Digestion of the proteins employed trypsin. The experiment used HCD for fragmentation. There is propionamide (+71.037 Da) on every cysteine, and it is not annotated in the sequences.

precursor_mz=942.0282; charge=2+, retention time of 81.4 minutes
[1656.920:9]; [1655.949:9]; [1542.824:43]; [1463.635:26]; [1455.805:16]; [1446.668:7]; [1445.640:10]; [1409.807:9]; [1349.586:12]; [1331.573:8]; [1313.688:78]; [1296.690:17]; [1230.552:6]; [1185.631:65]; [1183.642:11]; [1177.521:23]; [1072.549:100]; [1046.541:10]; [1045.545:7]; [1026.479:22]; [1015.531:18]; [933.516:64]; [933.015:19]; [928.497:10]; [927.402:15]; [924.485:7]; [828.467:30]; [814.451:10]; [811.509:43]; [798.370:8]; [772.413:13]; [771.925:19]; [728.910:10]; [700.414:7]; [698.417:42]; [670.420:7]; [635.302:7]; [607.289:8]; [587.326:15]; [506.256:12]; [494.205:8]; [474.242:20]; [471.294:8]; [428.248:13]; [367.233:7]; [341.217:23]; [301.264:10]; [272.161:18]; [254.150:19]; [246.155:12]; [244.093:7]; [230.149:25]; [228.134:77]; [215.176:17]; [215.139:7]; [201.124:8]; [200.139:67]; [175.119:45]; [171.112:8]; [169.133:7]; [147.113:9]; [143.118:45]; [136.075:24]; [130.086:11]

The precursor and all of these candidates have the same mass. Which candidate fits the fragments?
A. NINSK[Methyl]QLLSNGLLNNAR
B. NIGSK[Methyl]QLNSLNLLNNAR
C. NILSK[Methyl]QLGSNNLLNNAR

The peptide is NILSK[Methyl]QLGSNNLLNNAR (C).

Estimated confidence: 0.90
Assigned peaks:
175.119: y1
246.155: y2
474.242: y4
587.326: y5
700.414: y6
814.451: y7
928.497: y8
1015.531: y9
1072.549: y10
1185.631: y11
1313.688: y12
1455.805: y13
1542.824: y14
771.925: y14 2+
828.467: y15 2+
228.134: b2
341.217: b3
428.248: b4
698.417: b6
811.509: b7
1183.642: b11
1409.807: b13
200.139: a2
670.420: a6
933.015: parent-H2O 2+
933.516: parent-NH3 2+
143.118: LG-CO internal
171.112: LG internal
201.124: LS internal
230.149: SK[Methyl] internal
471.294: LSK[Methyl]Q internal